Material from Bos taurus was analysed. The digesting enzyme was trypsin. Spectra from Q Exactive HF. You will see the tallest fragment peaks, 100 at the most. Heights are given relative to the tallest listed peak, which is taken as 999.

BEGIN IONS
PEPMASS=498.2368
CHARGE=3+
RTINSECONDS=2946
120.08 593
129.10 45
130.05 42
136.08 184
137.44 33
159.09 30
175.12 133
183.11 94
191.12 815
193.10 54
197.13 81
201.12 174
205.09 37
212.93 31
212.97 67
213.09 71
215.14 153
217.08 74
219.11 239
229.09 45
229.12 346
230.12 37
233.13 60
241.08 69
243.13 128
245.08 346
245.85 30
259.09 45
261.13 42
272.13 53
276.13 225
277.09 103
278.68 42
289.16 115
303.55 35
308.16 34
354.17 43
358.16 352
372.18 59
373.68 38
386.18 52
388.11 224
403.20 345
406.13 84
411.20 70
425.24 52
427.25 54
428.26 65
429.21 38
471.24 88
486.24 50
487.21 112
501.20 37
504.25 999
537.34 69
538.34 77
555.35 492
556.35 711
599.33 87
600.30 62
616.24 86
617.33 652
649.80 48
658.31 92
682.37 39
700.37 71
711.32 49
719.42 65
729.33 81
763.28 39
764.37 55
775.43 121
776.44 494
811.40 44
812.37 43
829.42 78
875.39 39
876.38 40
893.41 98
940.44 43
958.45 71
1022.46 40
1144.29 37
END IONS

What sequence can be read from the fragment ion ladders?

Neutral mass 1491.689 Da (precursor m/z 498.2368, 3+).

y series | from C-terminus | start H2O + H+ (19.018):
y1 175.12: +156.10 = R
y2 289.16: +114.04 = N
y3 403.20: +114.04 = N
y4 504.25: +101.05 = T
y5 617.33: +113.08 = L/I
y6 764.37: +147.04 = M(+15.99)
y7 893.41: +129.04 = E
y8 1022.46: +129.05 = E
Going from the last y ion to the whole peptide (MH+): 470.24 = a gap that this step does not resolve

For the b series, read from the N-terminus and start from a proton (1.007):
b2 229.12: +228.11 = tentatively D + L/I, or E + V, or M + P, order unknown
b3 358.16: +129.04 = E
b4 471.24: +113.08 = L/I
b6 729.33: +258.09 = maybe E + E

These singly charged ions give only part of the sequence: {228.11}ELEEM(+15.99)LTNNR. Any L could be I.

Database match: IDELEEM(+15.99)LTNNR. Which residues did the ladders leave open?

ID accounts for the 228.11 gap (calc. 228.111).
Peptide mass: 1491.688 Da (calculated).

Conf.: very high, 99%
Ions assigned:
y4 504.25
y5 617.33
b3 358.16
b2 229.12
y3 403.20
int EEM(+15.99)-H2O 388.11
a2 201.12
y1 175.12
y2 289.16
y7 893.41
b4 471.24
y5-H2O 599.33
int EEM(+15.99) 406.13
b6 729.33
y7-CH4SO 829.42
y8-CH4SO 958.45
y6-CH4SO 700.37
int ELE 372.18
y6 764.37
y2-NH3 272.13
y3-NH3 386.18
y4-H2O 486.24
b6-H2O 711.32
int ELE-H2O 354.17
b7-CH4SO 812.37
y8 1022.46
y6-H2O 2+ 373.68